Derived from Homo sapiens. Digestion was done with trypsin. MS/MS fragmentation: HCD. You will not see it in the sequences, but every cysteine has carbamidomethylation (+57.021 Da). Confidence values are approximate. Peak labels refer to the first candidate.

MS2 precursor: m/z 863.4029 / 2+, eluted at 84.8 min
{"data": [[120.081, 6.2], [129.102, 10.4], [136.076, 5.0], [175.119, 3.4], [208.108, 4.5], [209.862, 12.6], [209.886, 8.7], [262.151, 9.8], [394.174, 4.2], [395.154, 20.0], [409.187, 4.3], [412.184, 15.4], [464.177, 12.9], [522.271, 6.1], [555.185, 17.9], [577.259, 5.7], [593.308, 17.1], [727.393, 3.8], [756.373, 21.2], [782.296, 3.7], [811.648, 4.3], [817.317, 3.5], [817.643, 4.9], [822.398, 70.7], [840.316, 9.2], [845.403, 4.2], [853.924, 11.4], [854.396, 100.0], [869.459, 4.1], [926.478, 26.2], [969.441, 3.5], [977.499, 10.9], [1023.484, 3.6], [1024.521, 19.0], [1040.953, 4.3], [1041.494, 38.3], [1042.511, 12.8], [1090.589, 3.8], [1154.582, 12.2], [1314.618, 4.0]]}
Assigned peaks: [(175.119, "y1 +R"), (262.151, "y2 +S"), (409.187, "y3 +M[+15.9949]"), (522.271, "y4 +L"), (593.308, "y5 +A"), (756.373, "y6 +Y"), (869.459, "y7 +L"), (926.478, "y8 +G"), (1154.582, "y10 +LD"), (1314.618, "y11 +C"), (412.184, "b4"), (1090.589, "y10-CH4SO"), (208.108, "b2-H2O"), (394.174, "b4-H2O"), (395.154, "b4-NH3"), (555.185, "b5-NH3"), (840.316, "b8-NH3"), (854.396, "precursor-H2O++"), (136.076, "imm(Y)")]
Plausible peptides:
#1 QPADCLDGLYALM[+15.9949]SR (confident, 99%)
Calculated mass: 1724.7862 Da
Matched intensity: 53%
Bond coverage: 10 of 14
From protein: Tyrosine-protein kinase receptor UFO (AXL, P30530)
Residues: 770-784
Organism: Homo sapiens
Precursor neutral mass: 1724.791 Da
Residues whose order the peaks leave open: Q1-D4, L6-D7